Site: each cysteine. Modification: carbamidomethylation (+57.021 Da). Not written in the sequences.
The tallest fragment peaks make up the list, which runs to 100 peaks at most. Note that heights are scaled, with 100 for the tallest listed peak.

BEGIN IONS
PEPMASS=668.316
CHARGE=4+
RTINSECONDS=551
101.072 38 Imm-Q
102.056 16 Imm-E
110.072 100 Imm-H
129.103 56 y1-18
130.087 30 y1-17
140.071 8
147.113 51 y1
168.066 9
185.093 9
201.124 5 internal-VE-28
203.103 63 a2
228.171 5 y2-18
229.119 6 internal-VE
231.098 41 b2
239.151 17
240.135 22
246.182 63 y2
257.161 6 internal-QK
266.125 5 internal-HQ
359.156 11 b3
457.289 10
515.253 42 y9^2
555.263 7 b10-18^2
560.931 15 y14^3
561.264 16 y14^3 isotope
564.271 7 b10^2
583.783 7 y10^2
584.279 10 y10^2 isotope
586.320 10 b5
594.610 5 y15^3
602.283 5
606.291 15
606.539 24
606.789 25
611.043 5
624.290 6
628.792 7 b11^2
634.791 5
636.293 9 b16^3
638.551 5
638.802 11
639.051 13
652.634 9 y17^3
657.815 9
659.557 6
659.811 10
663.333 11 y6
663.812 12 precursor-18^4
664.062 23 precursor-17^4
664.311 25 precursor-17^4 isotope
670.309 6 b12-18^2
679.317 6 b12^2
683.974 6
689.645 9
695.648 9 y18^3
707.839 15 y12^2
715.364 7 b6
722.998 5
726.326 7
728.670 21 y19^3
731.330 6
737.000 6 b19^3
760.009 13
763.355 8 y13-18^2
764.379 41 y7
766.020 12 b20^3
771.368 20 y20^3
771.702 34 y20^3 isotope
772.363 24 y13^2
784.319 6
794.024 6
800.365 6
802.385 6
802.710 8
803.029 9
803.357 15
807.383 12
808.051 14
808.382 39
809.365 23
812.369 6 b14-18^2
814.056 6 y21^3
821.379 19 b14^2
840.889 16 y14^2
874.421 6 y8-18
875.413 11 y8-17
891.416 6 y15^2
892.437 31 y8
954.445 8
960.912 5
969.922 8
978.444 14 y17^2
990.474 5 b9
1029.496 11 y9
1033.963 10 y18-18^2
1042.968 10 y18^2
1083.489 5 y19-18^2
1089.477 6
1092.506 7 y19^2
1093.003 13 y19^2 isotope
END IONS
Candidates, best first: {"TEQKVESSTHETFHHQTSNSEVK": "confident"}
Modifications: none
Molecular formula: C111H172N34O43
Calculated mass: 2669.2318 Da
Cleavages seen: 19 of 22
Precursor neutral mass: 2669.235 Da

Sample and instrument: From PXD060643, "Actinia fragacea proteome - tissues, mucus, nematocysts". Organism of origin: Actinia fragacea. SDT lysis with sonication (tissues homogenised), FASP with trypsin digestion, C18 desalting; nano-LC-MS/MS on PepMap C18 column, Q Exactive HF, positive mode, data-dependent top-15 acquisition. The sample: extract: SDT buffer protein extract, trypsin digest. The protease here was trypsin. MS2 spectra: HCD, acquired on Q Exactive HF.